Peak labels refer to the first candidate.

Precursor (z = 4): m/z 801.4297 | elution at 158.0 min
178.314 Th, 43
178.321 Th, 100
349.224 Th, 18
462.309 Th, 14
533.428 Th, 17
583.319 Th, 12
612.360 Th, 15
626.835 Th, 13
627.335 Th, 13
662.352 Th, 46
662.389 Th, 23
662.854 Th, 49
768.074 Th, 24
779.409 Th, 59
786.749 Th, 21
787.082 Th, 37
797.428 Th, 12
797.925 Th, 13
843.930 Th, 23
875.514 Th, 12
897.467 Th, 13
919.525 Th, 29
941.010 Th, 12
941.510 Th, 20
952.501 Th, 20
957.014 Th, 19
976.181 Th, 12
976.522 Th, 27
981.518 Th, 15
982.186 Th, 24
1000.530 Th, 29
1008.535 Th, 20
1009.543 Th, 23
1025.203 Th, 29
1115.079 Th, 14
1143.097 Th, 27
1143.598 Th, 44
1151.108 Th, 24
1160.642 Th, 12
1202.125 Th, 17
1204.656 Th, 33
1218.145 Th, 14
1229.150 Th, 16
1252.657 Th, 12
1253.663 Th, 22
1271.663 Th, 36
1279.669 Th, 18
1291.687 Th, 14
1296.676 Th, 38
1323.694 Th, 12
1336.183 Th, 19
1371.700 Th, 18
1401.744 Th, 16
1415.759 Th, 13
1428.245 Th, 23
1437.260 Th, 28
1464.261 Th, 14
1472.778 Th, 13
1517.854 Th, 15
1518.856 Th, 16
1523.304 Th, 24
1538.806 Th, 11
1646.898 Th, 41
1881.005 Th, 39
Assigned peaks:
* 349.224 = c3
* 462.309 = c4
* 612.360 = z6
* 626.835 = z12^2+
* 627.335 = z12^2+ M+1
* 662.352 = z13^2+
* 662.389 = c6
* 662.854 = z13^2+ M+1
* 779.409 = z15^2+
* 786.749 = y23^3+
* 787.082 = y23^3+ M+1
* 843.930 = z16^2+
* 919.525 = c9
* 941.010 = c18^2+
* 941.510 = b10-H2O
* 952.501 = z28^3+
* 957.014 = z18^2+
* 976.181 = z29^3+
* 976.522 = c19^2+
* 981.518 = y29^3+
* 982.186 = c29^3+
* 1000.530 = z19^2+
* 1008.535 = z10
* 1009.543 = z10+H
* 1025.203 = z30^3+
* 1143.097 = z22^2+
* 1143.598 = z22^2+ M+1
* 1151.108 = y22^2+
* 1204.656 = c12
* 1252.657 = z12
* 1253.663 = z12+H
* 1271.663 = z25^2+
* 1279.669 = y25^2+
* 1291.687 = c13
* 1296.676 = c25^2+
* 1323.694 = z13
* 1336.183 = z26^2+
* 1371.700 = z27^2+
* 1401.744 = c27^2+
* 1428.245 = z28^2+
* 1437.260 = c28^2+
* 1464.261 = b29^2+
* 1472.778 = c29^2+
* 1517.854 = c15
* 1518.856 = c15 M+1
* 1523.304 = c30^2+
* 1646.898 = c16
* 1881.005 = c18
Match: IFALAESLGGVESLIEHPAIMTHASIPAATR
Estimated confidence: 75%
Also possible: LFALAESLGGVESLIEHPAIMTHASIPAATR (25%)
The sequence fits with Ile and with Leu.

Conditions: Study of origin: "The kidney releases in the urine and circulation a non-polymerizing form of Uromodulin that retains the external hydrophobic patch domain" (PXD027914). Experimental condition: organism: Homo sapiens; method: Orbitrap Fusion Lumos, trypsin digest, EThcD. Enzyme: trypsin. Method used for fragmentation: EThcD.